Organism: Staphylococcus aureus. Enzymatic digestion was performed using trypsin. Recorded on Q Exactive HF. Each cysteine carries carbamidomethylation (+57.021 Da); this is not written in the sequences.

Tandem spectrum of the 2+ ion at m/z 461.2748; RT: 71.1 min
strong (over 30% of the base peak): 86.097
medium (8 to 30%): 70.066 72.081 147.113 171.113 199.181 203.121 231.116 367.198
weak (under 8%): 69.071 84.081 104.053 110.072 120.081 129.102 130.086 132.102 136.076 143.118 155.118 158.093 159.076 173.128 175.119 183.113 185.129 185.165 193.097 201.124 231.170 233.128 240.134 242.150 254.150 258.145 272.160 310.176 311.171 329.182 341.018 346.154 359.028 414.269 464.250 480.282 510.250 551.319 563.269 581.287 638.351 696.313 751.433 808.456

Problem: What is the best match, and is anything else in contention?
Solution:
- IGLSALGYK (0.99)

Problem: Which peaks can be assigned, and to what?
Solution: 84.081 (imm. K-NH3), 86.097 (imm. L/I), 129.102 (y1-H2O), 130.086 (y1-NH3), 136.076 (imm. Y), 143.118 (a2), 147.113 (y1), 159.076 (SA internal), 171.113 (b2), 173.128 (LS-CO internal), 183.113 (LS-H2O internal), 185.129 (AL internal), 201.124 (LS internal), 240.134 (GLS-H2O internal), 242.150 (ALG internal), 254.150 (LSA-H2O internal), 258.145 (GLS internal), 272.160 (LSA internal), 310.176 (y2), 329.182 (GLSA internal), 367.198 (y3), 480.282 (y4), 551.319 (y5), 638.351 (y6), 751.433 (y7), 808.456 (y8)